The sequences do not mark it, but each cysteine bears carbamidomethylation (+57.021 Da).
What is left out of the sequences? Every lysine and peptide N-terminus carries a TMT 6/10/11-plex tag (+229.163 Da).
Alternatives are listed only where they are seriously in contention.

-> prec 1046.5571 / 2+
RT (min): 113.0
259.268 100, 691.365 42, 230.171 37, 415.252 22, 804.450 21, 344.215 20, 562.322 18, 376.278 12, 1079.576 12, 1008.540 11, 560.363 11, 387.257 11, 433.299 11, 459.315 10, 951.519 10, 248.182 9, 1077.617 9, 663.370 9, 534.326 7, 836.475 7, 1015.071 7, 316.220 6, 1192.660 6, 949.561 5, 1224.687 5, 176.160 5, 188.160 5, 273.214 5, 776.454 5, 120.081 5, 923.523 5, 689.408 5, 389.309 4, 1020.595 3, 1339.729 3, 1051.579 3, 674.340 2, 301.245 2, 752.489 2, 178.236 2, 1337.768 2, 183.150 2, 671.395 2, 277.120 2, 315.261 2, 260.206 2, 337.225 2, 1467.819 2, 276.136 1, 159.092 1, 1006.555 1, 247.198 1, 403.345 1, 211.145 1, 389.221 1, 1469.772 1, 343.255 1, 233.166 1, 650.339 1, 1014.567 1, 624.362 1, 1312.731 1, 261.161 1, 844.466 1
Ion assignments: y1 = 376.278 | y3 = 624.362 | b1 = 344.215 | b2 = 415.252 | b3 = 562.322 | b4 = 691.365 | b5 = 804.450 | b6 = 951.519 | b7 = 1008.540 | b8 = 1079.576 | b9 = 1192.660 | b10 = 1339.729 | y2-CH4SO = 459.315 | y3-CH4SO = 560.363 | y4-CH4SO = 689.408 | y5-CH4SO = 836.475 | y6-CH4SO = 949.561 | y7-CH4SO = 1020.595 | y8-CH4SO = 1077.617 | y9-CH4SO = 1224.687 | y10-CH4SO = 1337.768 | b4-NH3 = 674.340 | a1 = 316.220 | a2 = 387.257 | a3 = 534.326 | a4 = 663.370 | a5 = 776.454 | a6 = 923.523 | a8 = 1051.579 | p-CH4SO²⁺ = 1014.567 | int(LF-CO) = 233.166 | int(LF) = 261.161 | int(FGA) = 276.136 | int(FE) = 277.120 | int(LFGA) = 389.221 | F immonium = 120.081 | intact tag = 230.171
First choice: NAFELFGALFETM[+15.9949]K
Est. probability: 0.90
Other possibilities: none
Modified residues: oxidation on M13 | Elemental formula: C92[13C]8H152N18[15N]2O26S | Calculated mass: 2091.1116 Da | Error: -5.7 ppm | Intensity explained: 66% | Backbone bonds with an ion: 12 of 13 | From protein: Uncharacterized protein YqhO (yqhO, P54513) | Residues: 222-235

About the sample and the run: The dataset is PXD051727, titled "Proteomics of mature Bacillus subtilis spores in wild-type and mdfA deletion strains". Sampled organism(s): Bacillus subtilis PY79. Recorded for this sample: strain: PY79; material: mature spores; extract: high pH reversed-phase peptide fraction; fraction: 8. Digest: trypsin. Instrument used: Orbitrap Fusion.